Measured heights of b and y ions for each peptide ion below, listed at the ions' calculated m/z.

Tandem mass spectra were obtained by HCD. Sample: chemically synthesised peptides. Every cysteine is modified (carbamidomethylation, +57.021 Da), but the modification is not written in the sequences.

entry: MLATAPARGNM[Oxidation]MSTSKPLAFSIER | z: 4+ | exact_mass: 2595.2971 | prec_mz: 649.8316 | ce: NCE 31
1. 175.12;102 (y1)
2. 245.13;410 (b2)
3. 316.17;153 (b3)
4. 417.22;45 (b4)
5. 466.76;163 (y8^2)
6. 488.25;35 (b5)
7. 504.28;33 (y4)
8. 530.81;29 (y9^2)
9. 651.35;101 (y5)
10. 668.37;62 (y12^2)
11. 698.35;66 (b20^3)
12. 703.69;371 (y19^3)
13. 722.38;119 (y6)
14. 727.36;206 (b21^3)
15. 727.37;206 (y20^3)
16. 761.05;342 (y21^3)
17. 784.73;1000 (y22^3)
18. 822.43;265 (y23^3)
19. 835.47;70 (y7)
20. 932.52;557 (y8)
21. 1055.03;48 (y19^2)

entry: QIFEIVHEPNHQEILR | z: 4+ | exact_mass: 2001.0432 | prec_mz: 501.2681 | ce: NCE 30
1. 175.12;401 (y1)
2. 242.15;130 (b2)
3. 288.20;95 (y2)
4. 398.23;340 (y6^2)
5. 401.29;177 (y3)
6. 424.89;730 (y10^3)
7. 448.89;69 (b11^3)
8. 457.91;260 (y11^3)
9. 495.60;854 (y12^3)
10. 503.78;456 (y8^2)
11. 530.33;640 (y4)
12. 538.62;407 (y13^3)
13. 568.30;108 (y9^2)
14. 587.64;897 (y14^3)
15. 631.34;102 (b5)
16. 636.83;1000 (y10^2)
17. 658.39;734 (y5)
18. 686.36;674 (y11^2)
19. 742.90;475 (y12^2)
20. 807.42;121 (y13^2)
21. 1006.54;555 (y8)

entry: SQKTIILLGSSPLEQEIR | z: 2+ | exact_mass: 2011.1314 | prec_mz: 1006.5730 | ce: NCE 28
1. 175.12;178 (y1)
2. 216.10;95 (b2)
3. 344.19;100 (b3)
4. 445.24;178 (b4)
5. 558.32;166 (b5)
6. 671.41;182 (b6)
7. 784.49;224 (b7)
8. 884.48;135 (y7)
9. 897.58;203 (b8)
10. 899.03;82 (y16^2)
11. 954.60;69 (b9)
12. 971.52;149 (y8)
13. 1058.55;271 (y9)
14. 1115.57;1000 (y10)
15. 1228.65;681 (y11)
16. 1341.74;753 (y12)
17. 1454.82;435 (y13)
18. 1567.91;152 (y14)
19. 1668.95;157 (y15)

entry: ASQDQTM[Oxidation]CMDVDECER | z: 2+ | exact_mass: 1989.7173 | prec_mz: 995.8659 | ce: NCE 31
1. 175.12;192 (y1)
2. 402.16;182 (b4)
3. 464.19;330 (y3)
4. 530.22;153 (b5)
5. 593.23;574 (y4)
6. 708.26;1000 (y5)
7. 807.33;477 (y6)
8. 922.36;948 (y7)
9. 1053.40;403 (y8)
10. 1213.43;696 (y9)
11. 1360.46;602 (y10)
12. 1461.51;473 (y11)

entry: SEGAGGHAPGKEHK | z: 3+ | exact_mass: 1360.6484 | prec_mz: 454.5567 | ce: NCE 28
1. 217.08;222 (b2)
2. 274.10;34 (b3)
3. 284.17;30 (y2)
4. 509.26;199 (y10^2)
5. 544.78;84 (y11^2)
6. 573.29;1000 (y12^2)
7. 637.82;36 (y13^2)
8. 695.38;131 (y6)

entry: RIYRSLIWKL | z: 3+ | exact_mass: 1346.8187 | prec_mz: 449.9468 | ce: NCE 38
1. 132.10;624 (y1)
2. 217.13;38 (b3^2)
3. 260.20;171 (y2)
4. 270.19;87 (b2)
5. 295.18;332 (b4^2)
6. 338.70;618 (b5^2)
7. 380.24;57 (y6^2)
8. 395.24;1000 (b6^2)
9. 433.26;88 (b3)
10. 451.78;787 (b7^2)
11. 544.82;321 (b8^2)
12. 608.87;287 (b9^2)
13. 789.47;207 (b6)
14. 902.56;165 (b7)

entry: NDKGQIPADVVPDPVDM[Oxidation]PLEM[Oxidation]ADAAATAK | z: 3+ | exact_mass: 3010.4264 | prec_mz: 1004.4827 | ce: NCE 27
1. 147.11;44 (y1)
2. 218.15;56 (y2)
3. 230.08;11 (b2)
4. 319.20;81 (y3)
5. 358.17;25 (b3)
6. 390.23;80 (y4)
7. 415.19;22 (b4)
8. 461.27;57 (y5)
9. 470.23;122 (b9^2)
10. 519.76;136 (b10^2)
11. 532.31;72 (y6)
12. 543.25;102 (b5)
13. 569.30;58 (b11^2)
14. 602.80;477 (y12^2)
15. 647.34;55 (y7)
16. 656.34;727 (b6)
17. 675.34;10 (b13^2)
18. 676.32;98 (y13^2)
19. 718.37;81 (y8)
20. 723.86;18 (b14^2)
21. 733.83;32 (y14^2)
22. 753.39;25 (b7)
23. 773.40;16 (b15^2)
24. 824.43;53 (b8)
25. 830.91;22 (b16^2)
26. 831.89;599 (y16^2)
27. 865.41;133 (y9)
28. 889.40;26 (y17^2)
29. 904.43;60 (b17^2)
30. 937.93;1000 (y18^2)
31. 939.45;216 (b9)
32. 987.46;186 (y19^2)
33. 994.45;166 (y10)
34. 1009.50;16 (b19^2)
35. 1038.52;277 (b10)
36. 1107.54;46 (y11)
37. 1137.59;726 (b11)
38. 1178.56;118 (y23^2)
39. 1204.59;437 (y12)
40. 1349.67;187 (b13)
41. 1351.62;116 (y13)
42. 1466.65;141 (y14)
43. 1545.79;48 (b15)
44. 1660.82;29 (b16)
45. 1662.77;54 (y16)
46. 1807.85;29 (b17)
47. 1874.85;114 (y18)

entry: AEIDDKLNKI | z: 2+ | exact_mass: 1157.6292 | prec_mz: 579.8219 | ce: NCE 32
1. 132.10;186 (y1)
2. 201.09;1000 (b2)
3. 260.20;150 (y2)
4. 374.24;153 (y3)
5. 423.24;138 (y7^2)
6. 479.78;229 (y8^2)
7. 615.42;154 (y5)
8. 730.45;148 (y6)
9. 845.47;568 (y7)
10. 899.45;143 (b8)
11. 958.56;440 (y8)

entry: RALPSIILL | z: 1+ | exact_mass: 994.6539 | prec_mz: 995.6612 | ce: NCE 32
1. 228.15;243 (b2)
2. 245.19;116 (y2)
3. 341.23;528 (b3)
4. 525.31;315 (b5)
5. 638.40;269 (b6)
6. 655.44;312 (y6)
7. 751.48;376 (b7)
8. 768.52;136 (y7)
9. 864.57;1000 (b8)

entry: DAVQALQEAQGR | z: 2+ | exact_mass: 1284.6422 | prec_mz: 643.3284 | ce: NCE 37
1. 175.12;175 (y1)
2. 187.07;643 (b2)
3. 232.14;211 (y2)
4. 286.14;290 (b3)
5. 344.67;12 (y6^2)
6. 360.20;140 (y3)
7. 401.21;7 (y7^2)
8. 414.20;114 (b4)
9. 431.24;452 (y4)
10. 485.24;140 (b5)
11. 560.28;422 (y5)
12. 598.32;12 (b6)
13. 688.34;657 (y6)
14. 801.42;833 (y7)
15. 855.42;66 (b8)
16. 872.46;1000 (y8)
17. 1000.52;546 (y9)
18. 1099.59;41 (y10)

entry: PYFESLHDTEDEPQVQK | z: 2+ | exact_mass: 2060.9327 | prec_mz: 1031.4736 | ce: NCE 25
1. 147.11;87 (y1)
2. 261.12;119 (b2)
3. 275.17;384 (y2)
4. 374.24;312 (y3)
5. 408.19;192 (b3)
6. 537.23;180 (b4)
7. 599.35;1000 (y5)
8. 624.27;181 (b5)
9. 728.39;565 (y6)
10. 737.35;135 (b6)
11. 843.42;184 (y7)
12. 844.86;193 (b14^2)
13. 874.41;413 (b7)
14. 894.39;164 (b15^2)
15. 901.42;497 (y15^2)
16. 958.42;221 (b16^2)
17. 972.46;123 (y8)
18. 982.95;164 (y16^2)
19. 989.44;333 (b8)
20. 1073.51;281 (y9)
21. 1188.54;415 (y10)
22. 1325.60;620 (y11)
23. 1334.55;507 (b11)
24. 1438.68;133 (y12)
25. 1463.60;596 (b12)
26. 1688.71;139 (b14)
27. 1787.78;292 (b15)

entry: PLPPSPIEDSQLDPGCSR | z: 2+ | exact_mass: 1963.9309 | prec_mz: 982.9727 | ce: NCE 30
1. 175.12;25 (y1)
2. 211.14;104 (b2)
3. 262.15;7 (y2)
4. 308.20;24 (b3)
5. 492.28;41 (b5)
6. 576.26;1000 (y5)
7. 691.28;29 (y6)
8. 737.34;65 (y13^2)
9. 780.85;13 (y14^2)
10. 804.37;13 (y7)
11. 829.38;32 (y15^2)
12. 877.90;886 (y16^2)
13. 1019.46;59 (y9)
14. 1134.48;34 (y10)
15. 1263.53;31 (y11)
16. 1473.66;61 (y13)
17. 1657.75;40 (y15)
18. 1754.80;8 (y16)

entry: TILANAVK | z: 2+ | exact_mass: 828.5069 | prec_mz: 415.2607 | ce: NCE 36
1. 147.11;350 (y1)
2. 215.14;430 (b2)
3. 246.18;442 (y2)
4. 317.22;324 (y3)
5. 431.26;343 (y4)
6. 502.30;526 (y5)
7. 615.38;1000 (y6)
8. 728.47;18 (y7)

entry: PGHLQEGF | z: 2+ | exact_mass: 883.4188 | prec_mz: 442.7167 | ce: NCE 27
1. 155.08;28 (b2)
2. 166.09;1000 (y1)
3. 223.11;340 (y2)
4. 267.15;49 (b5^2)
5. 292.14;161 (b3)
6. 331.67;68 (b6^2)
7. 352.15;45 (y3)
8. 360.18;194 (b7^2)
9. 405.22;166 (b4)
10. 480.21;37 (y4)
11. 533.28;124 (b5)
12. 662.33;137 (b6)
13. 719.35;297 (b7)